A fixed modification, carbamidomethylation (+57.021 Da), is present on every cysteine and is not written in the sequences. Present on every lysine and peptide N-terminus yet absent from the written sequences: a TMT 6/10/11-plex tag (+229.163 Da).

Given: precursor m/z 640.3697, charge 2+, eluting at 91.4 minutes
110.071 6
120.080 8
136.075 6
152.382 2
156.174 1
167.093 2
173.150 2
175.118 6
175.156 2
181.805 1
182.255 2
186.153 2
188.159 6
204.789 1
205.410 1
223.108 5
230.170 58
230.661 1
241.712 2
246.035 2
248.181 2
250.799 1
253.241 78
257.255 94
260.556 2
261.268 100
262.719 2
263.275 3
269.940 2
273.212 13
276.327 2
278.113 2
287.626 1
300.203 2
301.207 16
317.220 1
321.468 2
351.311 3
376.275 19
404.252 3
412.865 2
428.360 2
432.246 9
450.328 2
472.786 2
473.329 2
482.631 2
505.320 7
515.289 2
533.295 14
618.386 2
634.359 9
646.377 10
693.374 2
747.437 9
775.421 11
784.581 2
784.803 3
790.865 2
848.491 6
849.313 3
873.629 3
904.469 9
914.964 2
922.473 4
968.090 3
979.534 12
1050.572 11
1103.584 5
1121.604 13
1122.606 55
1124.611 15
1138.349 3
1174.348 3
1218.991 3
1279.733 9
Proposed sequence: AMTLEEK
Match confidence: 99%
Could also be: n/a
Modified residues: only the fixed ones | Precursor mass error: -0.8 ppm | Share of listed intensity explained: 31% | Cleavages seen: 6 of 6 | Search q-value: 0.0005 | Protein match: Diaphanous 2 (MGAL_10B076882, A0A8B6H362) | Species: Mytilus galloprovincialis
Fragment matches: cleaved tag 230.170; a1+ 273.212; b1+ 301.207; y1+ 376.275; a2+ 404.252; b2+ 432.246; y2+ 505.320; b3-H2O+ 515.289; b3+ 533.295; a4+ 618.386; y3+ 634.359; b4+ 646.377; y4+ 747.437; b5+ 775.421; y5+ 848.491; b6+ 904.469; y6+ 979.534; precursor+ 1279.733

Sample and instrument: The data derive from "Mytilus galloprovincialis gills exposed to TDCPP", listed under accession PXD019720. The sample analysed here came from Mytilus galloprovincialis. Experimental condition: run type: fraction series; material: gills; mixed conditions: control, solvent control (acetone) and TDCPP 10 µg/L at 7 and 28 days; extract: high pH reversed-phase peptide fraction; fraction: fraction 4. The peptides come from proteins digested with trypsin. Source instrument: LTQ Orbitrap Elite.